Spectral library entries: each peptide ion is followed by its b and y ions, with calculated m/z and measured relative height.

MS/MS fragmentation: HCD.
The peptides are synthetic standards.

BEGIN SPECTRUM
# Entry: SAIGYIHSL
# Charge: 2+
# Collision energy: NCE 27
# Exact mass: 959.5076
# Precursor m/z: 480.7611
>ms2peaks
x 689.362; i 100; ion y6
x 356.193; i 37; ion y3
x 802.446; i 33; ion y7
x 159.076; i 29; ion b2
x 401.727; i 19; ion y7 2+
x 632.340; i 15; ion y5
x 469.277; i 11; ion y4
x 110.071; i 7; ion Imm-H
x 272.160; i 7; ion b3
x 219.134; i 3; ion y2
x 329.182; i 3; ion b4
x 873.483; i 2; ion y8
x 132.102; i 1; ion y1
END SPECTRUM

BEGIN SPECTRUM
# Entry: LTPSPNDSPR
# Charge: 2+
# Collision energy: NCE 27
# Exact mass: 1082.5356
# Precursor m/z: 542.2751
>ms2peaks
x 435.209; i 100; ion y8 2+
x 869.411; i 24; ion y8
x 685.326; i 16; ion y6
x 343.167; i 14; ion y6 2+
x 215.139; i 11; ion b2
x 485.733; i 5; ion y9 2+
x 359.204; i 4; ion y3
x 386.683; i 3; ion y7 2+
x 772.358; i 3; ion y7
END SPECTRUM

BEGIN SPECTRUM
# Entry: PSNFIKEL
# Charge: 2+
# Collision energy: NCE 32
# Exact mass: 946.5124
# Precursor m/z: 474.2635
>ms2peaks
x 389.239; i 100; ion y3
x 446.203; i 95; ion b4
x 185.092; i 48; ion b2
x 299.135; i 47; ion b3
x 850.467; i 45; ion y7
x 559.287; i 30; ion b5
x 132.102; i 25; ion y1
x 408.716; i 23; ion b7 2+
x 502.324; i 21; ion y4
x 763.435; i 16; ion y6
x 649.392; i 10; ion y5
x 816.425; i 7; ion b7
x 261.145; i 6; ion y2
x 687.382; i 5; ion b6
END SPECTRUM

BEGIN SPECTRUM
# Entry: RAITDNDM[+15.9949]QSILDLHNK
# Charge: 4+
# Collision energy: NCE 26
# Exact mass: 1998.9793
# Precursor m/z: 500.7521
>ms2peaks
x 341.230; i 100; ion b3
x 557.304; i 76; ion b5
x 739.410; i 68; ion y6
x 626.326; i 63; ion y5
x 470.267; i 58; ion y8 2+
x 256.153; i 55; ion y4 2+
x 442.277; i 41; ion b4
x 607.814; i 41; ion y10 2+
x 786.374; i 40; ion b7
x 671.347; i 38; ion b6
x 511.299; i 32; ion y4
x 665.327; i 32; ion y11 2+
x 370.208; i 31; ion y6 2+
x 261.156; i 27; ion y2
x 398.215; i 27; ion y3
x 534.296; i 23; ion y9 2+
x 722.348; i 20; ion y12 2+
x 228.146; i 16; ion b2
x 147.113; i 15; ion y1
x 405.545; i 15; ion y10 3+
x 443.887; i 15; ion y11 3+
x 393.691; i 13; ion b7 2+
x 426.751; i 13; ion y7 2+
x 481.901; i 13; ion y12 3+
x 852.494; i 12; ion y7
x 939.526; i 11; ion y8
x 313.666; i 4; ion y5 2+
x 779.862; i 4; ion y13 2+
x 199.611; i 3; ion y3 2+
x 1067.584; i 3; ion y9
END SPECTRUM